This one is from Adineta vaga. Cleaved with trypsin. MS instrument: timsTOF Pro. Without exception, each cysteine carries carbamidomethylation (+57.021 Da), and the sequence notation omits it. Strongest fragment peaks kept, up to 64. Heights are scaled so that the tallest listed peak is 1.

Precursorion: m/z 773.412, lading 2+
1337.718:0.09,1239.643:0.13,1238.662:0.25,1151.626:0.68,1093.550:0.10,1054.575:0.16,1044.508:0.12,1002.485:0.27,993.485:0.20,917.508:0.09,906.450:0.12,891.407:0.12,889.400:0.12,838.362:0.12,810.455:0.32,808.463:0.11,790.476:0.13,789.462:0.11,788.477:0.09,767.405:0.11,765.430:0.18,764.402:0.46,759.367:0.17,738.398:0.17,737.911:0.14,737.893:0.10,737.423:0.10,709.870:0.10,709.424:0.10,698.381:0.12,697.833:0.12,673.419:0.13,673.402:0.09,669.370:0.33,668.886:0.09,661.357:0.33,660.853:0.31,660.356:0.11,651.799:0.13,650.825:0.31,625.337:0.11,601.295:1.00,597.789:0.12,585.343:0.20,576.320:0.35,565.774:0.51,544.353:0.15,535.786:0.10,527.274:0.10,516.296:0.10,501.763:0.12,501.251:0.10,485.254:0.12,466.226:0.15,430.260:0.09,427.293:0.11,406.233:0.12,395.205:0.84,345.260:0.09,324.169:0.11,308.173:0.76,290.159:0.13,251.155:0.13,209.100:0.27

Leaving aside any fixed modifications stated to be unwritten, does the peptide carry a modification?
None.

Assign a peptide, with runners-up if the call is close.
AHVSPHEMLQAVVK
Confidence: near certain
Next best: none in contention

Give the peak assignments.
y5 = 544.353; y7 = 788.477; y8 = 917.508; y9 = 1054.575; y10 = 1151.626; y10++ = 576.320; y11 = 1238.662; y12 = 1337.718; y12++ = 669.370; y13++ = 737.893; b2 = 209.100; b3 = 308.173; b4 = 395.205; b8 = 889.400; b9 = 1002.485; b10++ = 565.774; b11++ = 601.295; b12++ = 650.825; y12-H2O++ = 660.356; y12-NH3++ = 660.853; b3-H2O = 290.159; prec-H2O++ = 764.402; int(HVS) = 324.169; y12-NH3++ 13C = 661.357; y13++ 13C = 738.398

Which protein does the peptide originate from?
Ubiquitin carboxyl-terminal hydrolase 39 (EDS130_LOCUS3666, A0A814T405, Adineta ricciae), residues 252 to 265 (not unique: other genes encoding it, 5).

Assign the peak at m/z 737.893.
The ion observed at m/z 737.893 is y13++. It represents the last 13 residues (HVSPHEMLQAVVK), charge 2+.